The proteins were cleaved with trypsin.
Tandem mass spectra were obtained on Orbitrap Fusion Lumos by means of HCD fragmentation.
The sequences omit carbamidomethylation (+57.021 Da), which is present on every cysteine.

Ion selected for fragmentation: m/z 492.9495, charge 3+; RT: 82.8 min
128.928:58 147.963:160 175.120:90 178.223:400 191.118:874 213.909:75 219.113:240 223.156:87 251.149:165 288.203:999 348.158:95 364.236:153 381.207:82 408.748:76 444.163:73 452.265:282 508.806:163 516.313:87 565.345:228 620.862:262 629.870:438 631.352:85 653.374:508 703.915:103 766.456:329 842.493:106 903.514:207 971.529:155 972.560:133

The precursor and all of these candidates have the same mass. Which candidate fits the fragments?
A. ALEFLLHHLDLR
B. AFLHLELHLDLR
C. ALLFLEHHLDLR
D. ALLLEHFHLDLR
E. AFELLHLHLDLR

E: AFELLHLHLDLR. Count the b and y ions that match: 7 for A, 7 for B, 4 for C, 4 for D and 12 for E.

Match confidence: 0.99
Assignments:
175.120	y1
288.203	y2
516.313	y4
653.374	y5
766.456	y6
903.514	y7
452.265	y7^2
508.806	y8^2
565.345	y9^2
629.870	y10^2
219.113	b2
348.158	b3
620.862	y10-H2O^2
191.118	a2
223.156	internal LH-CO
251.149	internal LH
364.236	internal LLH